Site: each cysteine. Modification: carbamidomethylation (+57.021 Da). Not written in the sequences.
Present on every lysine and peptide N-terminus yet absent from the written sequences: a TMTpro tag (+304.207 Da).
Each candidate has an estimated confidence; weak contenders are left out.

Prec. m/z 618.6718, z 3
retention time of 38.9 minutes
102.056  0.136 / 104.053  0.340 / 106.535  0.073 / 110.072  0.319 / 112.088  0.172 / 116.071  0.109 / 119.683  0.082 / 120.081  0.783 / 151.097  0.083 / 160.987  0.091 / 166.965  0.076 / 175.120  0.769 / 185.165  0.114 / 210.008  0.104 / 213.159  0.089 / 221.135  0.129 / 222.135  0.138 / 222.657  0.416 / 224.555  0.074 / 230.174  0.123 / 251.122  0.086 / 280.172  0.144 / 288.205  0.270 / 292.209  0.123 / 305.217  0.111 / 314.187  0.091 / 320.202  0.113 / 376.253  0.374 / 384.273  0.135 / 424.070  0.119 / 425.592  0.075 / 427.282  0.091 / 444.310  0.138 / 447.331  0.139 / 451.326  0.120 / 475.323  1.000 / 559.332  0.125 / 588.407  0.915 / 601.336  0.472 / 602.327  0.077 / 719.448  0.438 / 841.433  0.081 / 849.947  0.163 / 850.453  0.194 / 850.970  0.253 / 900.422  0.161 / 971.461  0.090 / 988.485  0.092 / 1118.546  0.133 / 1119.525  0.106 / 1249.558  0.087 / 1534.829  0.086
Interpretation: AVIMFANEDDIRR 99%
Matched intensity: 62%
Bonds covered: 8 of 12
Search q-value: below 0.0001
Protein's organism: Mus musculus
Residues the ladder does not order: A6-D9, I11-R12
Identified fragments: 175.120 (y1) | 444.310 (y3) | 222.657 (y3++) | 559.332 (y4) | 280.172 (y4++) | 988.485 (y8) | 376.253 (b1) | 475.323 (b2) | 588.407 (b3) | 719.448 (b4) | 427.282 (y3-NH3) | 900.422 (y7-NH3) | 971.461 (y8-NH3) | 1249.558 (y10-NH3) | 447.331 (a2) | 185.165 (internal-VI-CO) | 213.159 (internal-VI) | 102.056 (imm. E) | 104.053 (imm. M) | 112.088 (imm. R-NH3) | 120.081 (imm. F) | 305.217 (tag ion)

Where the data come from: Organism(s): Mus musculus. Medial prefrontal cortex lysed in SDS buffer with protease inhibitors, reduced with DTT, alkylated with iodoacetamide, acetone precipitated, digested, TMT labelled; LC-MS/MS on Orbitrap Fusion Lumos. Recorded for this sample: material: medial prefrontal cortex. Peptides were generated by digestion with trypsin. Analysis was carried out on Orbitrap Fusion Lumos.